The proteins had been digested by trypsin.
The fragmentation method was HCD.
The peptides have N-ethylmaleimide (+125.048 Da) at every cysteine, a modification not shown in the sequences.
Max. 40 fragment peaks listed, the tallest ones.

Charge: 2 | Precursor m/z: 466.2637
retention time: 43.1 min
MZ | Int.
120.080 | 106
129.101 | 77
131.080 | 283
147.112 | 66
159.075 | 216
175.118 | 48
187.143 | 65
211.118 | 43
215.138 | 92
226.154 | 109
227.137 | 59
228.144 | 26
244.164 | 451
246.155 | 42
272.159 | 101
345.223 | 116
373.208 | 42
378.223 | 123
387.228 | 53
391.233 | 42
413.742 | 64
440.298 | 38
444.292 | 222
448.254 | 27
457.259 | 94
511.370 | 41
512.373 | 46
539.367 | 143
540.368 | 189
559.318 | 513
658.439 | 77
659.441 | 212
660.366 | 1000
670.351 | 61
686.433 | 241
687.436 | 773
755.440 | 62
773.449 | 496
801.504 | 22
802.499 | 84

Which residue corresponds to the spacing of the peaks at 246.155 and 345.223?
The gap equals 99.068 and corresponds to valine (V), which has a residue mass of 99.068.

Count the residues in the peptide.
The peptide has 9 residues.

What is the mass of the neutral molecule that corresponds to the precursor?
A neutral mass of 930.513 Da follows from (m/z − 1.00728) × 2.

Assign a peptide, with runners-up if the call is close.
1. SALTDVVAR: near certain, 99%

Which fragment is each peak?
y1 at 175.118 | y2 at 246.155 | y3 at 345.223 | y4 at 444.292 | y5 at 559.318 | y6 at 660.366 | y7 at 773.449 | y7^2+ at 387.228 | b2 at 159.075 | b3 at 272.159 | b4 at 373.208 | y7-H2O at 755.440 | y7-H2O^2+ at 378.223 | y8-H2O^2+ at 413.742 | a2 at 131.080 | a3 at 244.164 | p-H2O^2+ at 457.259 | int. LT-CO at 187.143 | int. LT at 215.138
Apparently also in the isolation window: ARLVVFPK (2+, m/z 465.30): y1 at 147.112 | b2 at 228.144 | y3 at 391.233 | b4 at 440.298 | b5 at 539.367 | b6 at 686.433